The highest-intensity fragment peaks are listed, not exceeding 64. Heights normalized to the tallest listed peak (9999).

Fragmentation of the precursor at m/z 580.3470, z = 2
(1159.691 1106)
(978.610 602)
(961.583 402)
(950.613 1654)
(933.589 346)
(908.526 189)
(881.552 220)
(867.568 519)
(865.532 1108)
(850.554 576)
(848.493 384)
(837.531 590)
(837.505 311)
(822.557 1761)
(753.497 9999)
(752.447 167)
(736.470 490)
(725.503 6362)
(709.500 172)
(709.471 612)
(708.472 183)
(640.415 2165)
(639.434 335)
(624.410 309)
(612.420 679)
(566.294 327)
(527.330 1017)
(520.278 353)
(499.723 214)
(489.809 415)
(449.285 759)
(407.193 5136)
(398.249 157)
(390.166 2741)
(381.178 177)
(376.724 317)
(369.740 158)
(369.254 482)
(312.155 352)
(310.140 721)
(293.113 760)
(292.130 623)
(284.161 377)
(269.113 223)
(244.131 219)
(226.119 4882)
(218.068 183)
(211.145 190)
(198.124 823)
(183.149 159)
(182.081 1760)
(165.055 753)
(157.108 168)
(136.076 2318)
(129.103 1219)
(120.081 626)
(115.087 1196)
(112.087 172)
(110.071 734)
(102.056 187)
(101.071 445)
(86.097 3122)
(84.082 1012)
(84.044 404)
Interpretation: RIKEILPQY
ID confidence: secure
PTMs: none | Molecular formula: C54H90N14O14 | Monoisotopic mass: 1158.6761 Da | Share of listed intensity explained: 79% | Bonds covered: 5 of 8 | Species: Homo sapiens | Precursor neutral mass: 1158.679 Da | Residues whose order the peaks leave open: R1-E4
Fragment annotation:
(1159.691 1106) "precursor+"
(978.610 602) "b8+"
(961.583 402) "b8-NH3+"
(950.613 1654) "a8+"
(933.589 346) "unassigned"
(908.526 189) "unassigned"
(881.552 220) "unassigned"
(867.568 519) "unassigned"
(865.532 1108) "unassigned"
(850.554 576) "b7+"
(848.493 384) "unassigned"
(837.531 590) "unassigned"
(837.505 311) "unassigned"
(822.557 1761) "a7+"
(753.497 9999) "b6+"
(752.447 167) "unassigned"
(736.470 490) "b6-NH3+"
(725.503 6362) "a6+"
(709.500 172) "unassigned"
(709.471 612) "unassigned"
(708.472 183) "unassigned"
(640.415 2165) "b5+"
(639.434 335) "unassigned"
(624.410 309) "unassigned"
(612.420 679) "a5+"
(566.294 327) "unassigned"
(527.330 1017) "b4+"
(520.278 353) "y4+"
(499.723 214) "unassigned"
(489.809 415) "b8++"
(449.285 759) "unassigned"
(407.193 5136) "y3+"
(398.249 157) "unassigned"
(390.166 2741) "y3-NH3+"
(381.178 177) "unassigned"
(376.724 317) "unassigned"
(369.740 158) "unassigned"
(369.254 482) "unassigned"
(312.155 352) "unassigned"
(310.140 721) "y2+"
(293.113 760) "y2-NH3+"
(292.130 623) "y2-H2O+"
(284.161 377) "unassigned"
(269.113 223) "unassigned"
(244.131 219) "unassigned"
(226.119 4882) "PQ internal"
(218.068 183) "unassigned"
(211.145 190) "LP internal"
(198.124 823) "PQ-CO internal"
(183.149 159) "LP-CO internal"
(182.081 1760) "y1+"
(165.055 753) "unassigned"
(157.108 168) "unassigned"
(136.076 2318) "Imm-Y"
(129.103 1219) "unassigned"
(120.081 626) "unassigned"
(115.087 1196) "unassigned"
(112.087 172) "Imm-R-NH3"
(110.071 734) "unassigned"
(102.056 187) "Imm-E"
(101.071 445) "Imm-Q"
(86.097 3122) "Imm-L/I"
(84.082 1012) "Imm-K-NH3"
(84.044 404) "Imm-E-H2O"

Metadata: Organism(s): Homo sapiens. The sample: extract: MHC class I immunoprecipitated peptides. There was no protease digestion in this experiment. The instrument was orbitrap.